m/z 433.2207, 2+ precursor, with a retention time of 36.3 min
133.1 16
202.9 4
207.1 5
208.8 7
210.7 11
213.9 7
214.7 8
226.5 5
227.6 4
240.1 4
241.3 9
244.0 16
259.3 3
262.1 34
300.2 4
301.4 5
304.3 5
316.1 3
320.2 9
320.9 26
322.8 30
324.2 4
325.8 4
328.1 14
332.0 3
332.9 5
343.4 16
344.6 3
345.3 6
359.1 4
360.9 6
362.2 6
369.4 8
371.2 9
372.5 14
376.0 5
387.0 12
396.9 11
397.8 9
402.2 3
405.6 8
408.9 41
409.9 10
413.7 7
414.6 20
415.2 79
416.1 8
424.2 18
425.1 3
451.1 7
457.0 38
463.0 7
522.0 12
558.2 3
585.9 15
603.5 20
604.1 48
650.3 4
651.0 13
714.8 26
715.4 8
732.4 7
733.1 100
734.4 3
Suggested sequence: TIELFEN (0.90)
Modified residues: none | Elemental formula: C39H60N8O14 | Precursor mass error: +4.6 ppm | Intensity explained: 37% | Stretches of unproven order: T1-I2
Ions assigned:
ion	m/z
b6	733.1
b5	604.1
y3	408.9
b4	457.0
y2	262.1
prec-H2O^2	424.2
y5	651.0
y4	522.0
y3 isotope	409.9
b3-H2O	325.8

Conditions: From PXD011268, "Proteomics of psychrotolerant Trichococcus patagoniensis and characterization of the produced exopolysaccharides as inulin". The sample was prepared from Trichococcus patagoniensis. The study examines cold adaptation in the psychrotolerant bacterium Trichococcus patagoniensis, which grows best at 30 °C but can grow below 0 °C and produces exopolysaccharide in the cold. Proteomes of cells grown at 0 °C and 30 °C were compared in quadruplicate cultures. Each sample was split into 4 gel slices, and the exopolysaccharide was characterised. Sample details: strain: DSM 18806T; material: cells; treatment: growth at 30 °C; extract: French press lysate, in-gel tryptic digest; fraction: gel slice d. The proteins had been digested by trypsin. For these measurements the instrument was LTQ Orbitrap and fragmentation was done by CID. Fragment tolerance: 0.5 m/z.